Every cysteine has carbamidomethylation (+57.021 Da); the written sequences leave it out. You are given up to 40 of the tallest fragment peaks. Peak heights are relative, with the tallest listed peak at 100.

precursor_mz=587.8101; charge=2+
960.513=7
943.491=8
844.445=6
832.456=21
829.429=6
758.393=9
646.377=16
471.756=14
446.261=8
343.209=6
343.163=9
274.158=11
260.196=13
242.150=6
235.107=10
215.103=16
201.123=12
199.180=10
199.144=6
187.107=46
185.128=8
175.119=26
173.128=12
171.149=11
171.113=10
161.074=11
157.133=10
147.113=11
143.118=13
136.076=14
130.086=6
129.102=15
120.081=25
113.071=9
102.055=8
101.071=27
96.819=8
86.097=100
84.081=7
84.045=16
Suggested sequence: DVQWSLADLK
Confidence: 0.99
Alternative assignments: none found
PTMs: none
Chemical formula: C53H83N13O17
Monoisotopic mass: 1173.6030 Da
Precursor error: +2.3 ppm
Bonds covered: 6 of 9
Neutral mass: 1173.606 Da
Order taken from the database: D1-V2, S5-L6, A7-D8
Fragment ions: 147.113 (y1), 260.196 (y2), 446.261 (y4), 646.377 (y6), 832.456 (y7), 960.513 (y8), 215.103 (b2), 343.163 (b3), 129.102 (y1-H2O), 130.086 (y1-NH3), 943.491 (y8-NH3), 471.756 (y8-H2O²⁺), 187.107 (a2), 157.133 (internal LA-CO), 173.128 (internal SL-CO), 185.128 (internal LA), 201.123 (internal SL), 84.045 (imm Q-NH3), 84.081 (imm K-NH3), 86.097 (imm L/I), 101.071 (imm Q)

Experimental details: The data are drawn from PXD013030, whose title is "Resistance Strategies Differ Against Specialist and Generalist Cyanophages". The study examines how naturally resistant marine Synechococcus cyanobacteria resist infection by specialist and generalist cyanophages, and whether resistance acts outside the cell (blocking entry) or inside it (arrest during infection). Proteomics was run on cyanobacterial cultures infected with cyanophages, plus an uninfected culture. The sample: organism: Synechococcus; treatment: uninfected. Enzyme used for proteolysis: trypsin. Peptides were fragmented with HCD and the spectra were recorded on Q Exactive.